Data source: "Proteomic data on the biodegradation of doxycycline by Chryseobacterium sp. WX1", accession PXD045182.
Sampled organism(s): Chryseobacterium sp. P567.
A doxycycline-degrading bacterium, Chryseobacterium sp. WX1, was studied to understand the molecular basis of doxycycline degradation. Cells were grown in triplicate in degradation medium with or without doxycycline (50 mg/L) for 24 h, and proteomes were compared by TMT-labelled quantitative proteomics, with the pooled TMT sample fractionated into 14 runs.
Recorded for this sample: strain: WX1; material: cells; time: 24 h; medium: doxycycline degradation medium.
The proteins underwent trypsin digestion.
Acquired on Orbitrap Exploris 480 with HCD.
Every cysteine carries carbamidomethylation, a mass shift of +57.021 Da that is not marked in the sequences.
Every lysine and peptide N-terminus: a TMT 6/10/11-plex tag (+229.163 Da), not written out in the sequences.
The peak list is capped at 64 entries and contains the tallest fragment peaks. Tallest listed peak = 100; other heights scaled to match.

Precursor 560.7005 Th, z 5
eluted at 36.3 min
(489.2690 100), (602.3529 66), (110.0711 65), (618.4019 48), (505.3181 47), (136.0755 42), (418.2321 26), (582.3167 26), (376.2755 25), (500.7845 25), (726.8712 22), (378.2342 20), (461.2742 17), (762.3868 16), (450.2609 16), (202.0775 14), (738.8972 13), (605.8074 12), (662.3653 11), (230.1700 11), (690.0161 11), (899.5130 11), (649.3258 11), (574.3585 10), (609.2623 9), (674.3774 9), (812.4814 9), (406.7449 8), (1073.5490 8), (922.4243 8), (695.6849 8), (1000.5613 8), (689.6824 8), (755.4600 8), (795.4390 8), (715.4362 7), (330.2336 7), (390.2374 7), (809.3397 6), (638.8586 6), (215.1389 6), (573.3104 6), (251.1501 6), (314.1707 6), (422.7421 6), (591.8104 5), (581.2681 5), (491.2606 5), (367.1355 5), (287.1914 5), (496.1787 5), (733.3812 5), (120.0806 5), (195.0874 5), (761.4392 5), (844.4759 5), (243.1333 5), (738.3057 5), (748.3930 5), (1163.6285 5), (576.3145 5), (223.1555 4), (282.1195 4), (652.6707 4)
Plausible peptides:
1. GMALLEDNHLEAIYTSGHLEK (confidence 0.99)
Modifications: only the fixed ones
Molecular formula: C118[13C]8H201N29[15N]2O38S
Mass error: -0.6 ppm
Share of listed intensity explained: 86%
Protein: Glucokinase (EU348_16205, A0A411DQJ4)
Precursor neutral mass: 2798.466 Da
Stretches of unproven order: D7-N8
Labelled peaks: 110.0711: imm. H | 136.0755: imm. Y | 195.0874: internal GH | 215.1389: internal LE-CO | 223.1555: internal HL-CO | 230.1700: tag ion | 243.1333: internal LE | 251.1501: internal HL | 282.1195: internal SGH | 287.1914: b1 | 314.1707: internal LEA | 367.1355: internal DNH | 376.2755: y1 | 378.2342: y4^2 | 390.2374: a2 | 406.7449: y5^2 | 418.2321: b2 | 450.2609: y6^2 | 461.2742: a3 | 489.2690: b3 | 496.1787: internal EDNH | 500.7845: y7^2 | 505.3181: y2 | 573.3104: y8-H2O^2 | 574.3585: a4 | 576.3145: y13^3 | 582.3167: y8^2 | 602.3529: b4 | 605.8074: b9^2 | 618.4019: y3 | 638.8586: y9^2 | 652.6707: y15^3 | 674.3774: y10^2 | 695.6849: y16^3 | 715.4362: b5 | 726.8712: b11^2 | 733.3812: y17^3 | 738.8972: y11^2 | 755.4600: y4 | 762.3868: b12^2 | 795.4390: y12^2 | 812.4814: y5 | 844.4759: b6 | 899.5130: y6 | 1000.5613: y7 | 1073.5490: b8 | 1163.6285: y8